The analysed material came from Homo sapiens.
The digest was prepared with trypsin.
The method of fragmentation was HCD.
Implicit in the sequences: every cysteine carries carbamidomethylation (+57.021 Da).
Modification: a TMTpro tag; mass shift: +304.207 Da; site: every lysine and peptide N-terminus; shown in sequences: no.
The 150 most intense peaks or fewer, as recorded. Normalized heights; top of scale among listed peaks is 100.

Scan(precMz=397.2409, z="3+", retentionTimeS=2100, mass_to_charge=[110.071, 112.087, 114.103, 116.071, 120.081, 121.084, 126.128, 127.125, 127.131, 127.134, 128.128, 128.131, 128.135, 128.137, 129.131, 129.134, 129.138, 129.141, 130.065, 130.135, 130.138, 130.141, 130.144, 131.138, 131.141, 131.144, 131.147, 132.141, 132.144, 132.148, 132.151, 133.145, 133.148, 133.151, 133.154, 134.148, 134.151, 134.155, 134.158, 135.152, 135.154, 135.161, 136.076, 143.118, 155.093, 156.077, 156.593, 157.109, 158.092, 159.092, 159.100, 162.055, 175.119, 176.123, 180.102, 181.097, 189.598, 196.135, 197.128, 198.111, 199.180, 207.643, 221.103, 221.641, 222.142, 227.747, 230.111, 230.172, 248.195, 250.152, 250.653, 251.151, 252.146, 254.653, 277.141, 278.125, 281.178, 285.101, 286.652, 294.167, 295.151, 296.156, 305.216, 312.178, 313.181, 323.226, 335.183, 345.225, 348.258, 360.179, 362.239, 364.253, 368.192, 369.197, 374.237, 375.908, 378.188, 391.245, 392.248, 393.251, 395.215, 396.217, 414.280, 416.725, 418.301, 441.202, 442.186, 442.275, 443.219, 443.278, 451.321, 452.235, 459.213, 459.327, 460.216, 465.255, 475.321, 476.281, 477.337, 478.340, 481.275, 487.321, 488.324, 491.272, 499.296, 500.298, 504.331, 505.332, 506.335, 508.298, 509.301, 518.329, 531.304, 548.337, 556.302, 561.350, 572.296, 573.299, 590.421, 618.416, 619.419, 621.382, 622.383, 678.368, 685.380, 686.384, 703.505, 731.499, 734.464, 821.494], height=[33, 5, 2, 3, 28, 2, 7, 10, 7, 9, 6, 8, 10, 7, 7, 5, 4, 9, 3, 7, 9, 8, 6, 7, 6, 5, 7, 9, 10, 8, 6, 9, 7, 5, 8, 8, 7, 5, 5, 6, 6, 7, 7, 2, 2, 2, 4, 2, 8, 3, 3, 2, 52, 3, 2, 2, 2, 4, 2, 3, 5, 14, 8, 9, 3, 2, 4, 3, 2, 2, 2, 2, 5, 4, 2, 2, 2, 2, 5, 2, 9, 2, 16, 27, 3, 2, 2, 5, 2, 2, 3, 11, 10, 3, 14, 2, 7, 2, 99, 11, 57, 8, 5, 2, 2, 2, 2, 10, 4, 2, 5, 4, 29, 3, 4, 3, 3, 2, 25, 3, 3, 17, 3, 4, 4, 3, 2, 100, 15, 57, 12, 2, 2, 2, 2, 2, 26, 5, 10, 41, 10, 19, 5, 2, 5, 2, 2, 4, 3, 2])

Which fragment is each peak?
H immonium at 110.071, R-17 immonium at 112.087, reporter ion at 126.128, reporter ion at 127.125, reporter ion at 127.131, reporter ion at 127.134, reporter ion at 128.128, reporter ion at 128.131, reporter ion at 128.135, reporter ion at 128.137, reporter ion at 129.131, reporter ion at 129.134, reporter ion at 129.138, reporter ion at 129.141, reporter ion at 130.135, reporter ion at 130.138, reporter ion at 130.141, reporter ion at 130.144, reporter ion at 131.138, reporter ion at 131.141, reporter ion at 131.144, reporter ion at 131.147, reporter ion at 132.141, reporter ion at 132.144, reporter ion at 132.148, reporter ion at 132.151, reporter ion at 133.145, reporter ion at 133.148, reporter ion at 133.151, reporter ion at 133.154, reporter ion at 134.148, reporter ion at 134.151, reporter ion at 134.155, reporter ion at 134.158, reporter ion at 135.152, reporter ion at 135.154, reporter ion at 135.161, y(2)(2+) at 156.593, y(1)-18 at 157.109, y(1)-17 at 158.092, y(1) at 175.119, y(1) iso1 at 176.123, y(3)-64(2+) at 198.111, y(3)(2+) at 230.111, y(4)-64(2+) at 254.653, internal M[+15.9949]H at 285.101, y(4)(2+) at 286.652, y(2)-18 at 294.167, y(2)-17 at 295.151, y(2)-17 iso1 at 296.156, whole tag at 305.216, y(2) at 312.178, y(2) iso1 at 313.181, a(1) at 364.253, precursor-64(3+) at 375.908, b(1) at 392.248, b(1) iso1 at 393.251, y(3)-64 at 395.215, y(3)-64 iso1 at 396.217, y(3)-18 at 441.202, y(3)-17 at 442.186, y(3) at 459.213, y(3) iso1 at 460.216, a(2) at 477.337, a(2) iso1 at 478.340, b(2)-18 at 487.321, b(2)-18 iso1 at 488.324, b(6)-18(2+) at 499.296, b(2) at 505.332, b(2) iso1 at 506.335, b(6)(2+) at 508.298, y(4) at 572.296, y(4) iso1 at 573.299, a(3) at 590.421, b(3) at 618.416, b(3) iso1 at 619.419, y(5)-64 at 621.382, y(5)-64 iso1 at 622.383, y(5) at 685.380, y(5) iso1 at 686.384, a(4) at 703.505, b(4) at 731.499, y(6)-64 at 734.464

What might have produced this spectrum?
SLLIM[+15.9949]HR, probability 99%

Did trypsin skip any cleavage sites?
None were missed.

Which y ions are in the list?
y1, y2, y3, y4 and y5.

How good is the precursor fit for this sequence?
The theoretical m/z is 397.2397, which gives an error of +3.0 ppm.